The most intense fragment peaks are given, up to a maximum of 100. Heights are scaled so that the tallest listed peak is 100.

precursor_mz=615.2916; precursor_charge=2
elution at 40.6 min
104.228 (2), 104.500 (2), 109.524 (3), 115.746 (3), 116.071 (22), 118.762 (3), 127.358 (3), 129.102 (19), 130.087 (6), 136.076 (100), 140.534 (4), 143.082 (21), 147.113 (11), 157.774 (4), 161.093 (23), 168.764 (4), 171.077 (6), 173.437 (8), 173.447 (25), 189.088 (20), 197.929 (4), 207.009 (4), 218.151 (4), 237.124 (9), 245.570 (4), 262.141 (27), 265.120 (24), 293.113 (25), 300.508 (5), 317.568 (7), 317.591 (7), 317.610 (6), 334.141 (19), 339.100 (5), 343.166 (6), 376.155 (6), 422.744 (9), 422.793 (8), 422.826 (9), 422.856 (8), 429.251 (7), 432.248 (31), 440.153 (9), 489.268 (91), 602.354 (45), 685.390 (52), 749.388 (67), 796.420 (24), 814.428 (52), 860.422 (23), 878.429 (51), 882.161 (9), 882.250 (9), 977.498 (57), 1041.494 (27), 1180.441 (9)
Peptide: STYEM[Oxidation]IGGLDK, almost certain
PTMs: oxidation on M5; Chemical formula: C52H84N12O20S; Cleavages seen: 8 of 10; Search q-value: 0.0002; From protein: 26S proteasome regulatory subunit 8 (PSMC5, P62195); Species: Homo sapiens; Measured neutral mass: 1228.569 Da; Residues the ladder does not order: S1-T2, G8-L9
Matched peaks: 129.10 y(1)-H2O, 130.09 y(1)-NH3, 136.08 immonium Y, 147.11 y(1), 161.09 a(2), 171.08 b(2)-H2O, 189.09 b(2), 237.12 TY-CO internal, 262.14 y(2), 265.12 TY internal, 293.11 YE internal, 334.14 b(3)-H2O, 432.25 y(4), 440.15 YEM[Oxidation] internal, 489.27 y(5), 602.35 y(6), 685.39 y(7)-CH4SO, 749.39 y(7), 814.43 y(8)-CH4SO, 860.42 y(8)-H2O, 878.43 y(8), 977.50 y(9)-CH4SO, 1041.49 y(9)

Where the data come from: The biological material was derived from Homo sapiens. Digestion protocol: none (no protease). Mass spectrometer: Orbitrap Fusion.